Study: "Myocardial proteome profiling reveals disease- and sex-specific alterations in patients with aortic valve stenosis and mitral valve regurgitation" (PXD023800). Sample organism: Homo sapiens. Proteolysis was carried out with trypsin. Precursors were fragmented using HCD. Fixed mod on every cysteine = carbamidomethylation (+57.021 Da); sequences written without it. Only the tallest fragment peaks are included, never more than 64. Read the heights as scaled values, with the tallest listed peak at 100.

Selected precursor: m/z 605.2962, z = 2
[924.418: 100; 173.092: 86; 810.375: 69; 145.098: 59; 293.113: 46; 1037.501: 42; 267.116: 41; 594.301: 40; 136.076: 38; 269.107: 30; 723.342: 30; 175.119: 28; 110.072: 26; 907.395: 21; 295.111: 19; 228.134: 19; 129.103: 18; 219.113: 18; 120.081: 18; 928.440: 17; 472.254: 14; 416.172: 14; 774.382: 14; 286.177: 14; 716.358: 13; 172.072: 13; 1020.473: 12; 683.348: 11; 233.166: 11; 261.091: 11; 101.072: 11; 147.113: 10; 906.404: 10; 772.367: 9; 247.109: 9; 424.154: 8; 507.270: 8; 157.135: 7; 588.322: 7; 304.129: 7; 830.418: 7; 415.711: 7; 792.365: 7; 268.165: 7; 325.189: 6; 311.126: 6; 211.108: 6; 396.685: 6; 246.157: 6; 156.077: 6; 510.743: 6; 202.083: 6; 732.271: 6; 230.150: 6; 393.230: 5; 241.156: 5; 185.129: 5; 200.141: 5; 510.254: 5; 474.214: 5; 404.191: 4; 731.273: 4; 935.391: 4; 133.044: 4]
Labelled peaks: immonium F = 120.081, a2+ = 145.098, internal-AL-CO = 157.135, b2+ = 173.092, y1+ = 175.119, internal-AL = 185.129, internal-LN-CO = 200.141, internal-NS = 202.083, internal-FA = 219.113, internal-LN = 228.134, y2+ = 246.157, b3-H2O+ = 268.165, b3+ = 286.177, y7-H2O++ = 396.685, y4+ = 507.270, y9-H2O++ = 510.254, y9-NH3++ = 510.743, y5+ = 594.301, y6+ = 723.342, y7-H2O+ = 792.365, y7+ = 810.375, y8-H2O+ = 906.404, y8-NH3+ = 907.395, y8+ = 924.418, y9-NH3+ = 1020.473, y9+ = 1037.501
Top hit: TALNSESNFAR 99%
PTMs: none | Chemical formula: C50H80N16O19 | Theoretical neutral mass: 1208.5786 Da | Error: -0.6 ppm | Matched intensity: 57% | Species: Homo sapiens | Residues whose order the peaks leave open: T1-A2, N8-F9